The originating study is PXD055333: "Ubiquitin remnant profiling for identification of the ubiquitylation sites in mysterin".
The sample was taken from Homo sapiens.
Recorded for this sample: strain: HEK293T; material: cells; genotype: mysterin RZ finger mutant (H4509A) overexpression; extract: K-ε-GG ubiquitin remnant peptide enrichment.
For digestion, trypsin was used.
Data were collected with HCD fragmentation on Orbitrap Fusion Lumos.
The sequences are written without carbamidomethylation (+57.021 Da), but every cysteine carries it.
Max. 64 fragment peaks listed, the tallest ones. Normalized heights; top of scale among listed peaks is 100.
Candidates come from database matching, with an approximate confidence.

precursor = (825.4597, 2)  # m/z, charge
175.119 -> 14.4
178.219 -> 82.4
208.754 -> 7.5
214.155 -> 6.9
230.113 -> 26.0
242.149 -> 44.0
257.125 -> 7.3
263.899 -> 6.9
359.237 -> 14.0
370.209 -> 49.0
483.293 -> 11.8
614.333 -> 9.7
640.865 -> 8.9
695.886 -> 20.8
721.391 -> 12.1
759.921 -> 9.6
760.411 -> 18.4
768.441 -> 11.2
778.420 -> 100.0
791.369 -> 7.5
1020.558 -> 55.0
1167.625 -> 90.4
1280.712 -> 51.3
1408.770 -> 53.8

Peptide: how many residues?
Residue count: 13.

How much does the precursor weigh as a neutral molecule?
1648.905 Da, where the mass equals 2 times (m/z − 1.00728).

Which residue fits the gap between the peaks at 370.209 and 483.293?
The two peaks differ by 113.084; this matches leucine or isoleucine (L/I), residue mass 113.084.

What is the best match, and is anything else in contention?
LQQLFK[GG]GSQFAIR
ID confidence: very strong, 99%
Lower-ranked matches: none close

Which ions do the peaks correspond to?
778.42 [y7], 1167.63 [y9], 1020.56 [y8], 1408.77 [y11], 1280.71 [y10], 370.21 [b3], 242.15 [b2], 695.89 [y11-H2O^2+], 760.41 [y7-H2O], 175.12 [y1], 359.24 [y3], 483.29 [b4], 640.87 [y10^2+], 257.13 [QQ internal], 214.16 [a2]

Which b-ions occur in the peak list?
b2, b3 and b4.

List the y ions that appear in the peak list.
y1, y3, y7, y8, y9, y10 and y11.

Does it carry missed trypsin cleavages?
Missed cleavages: none.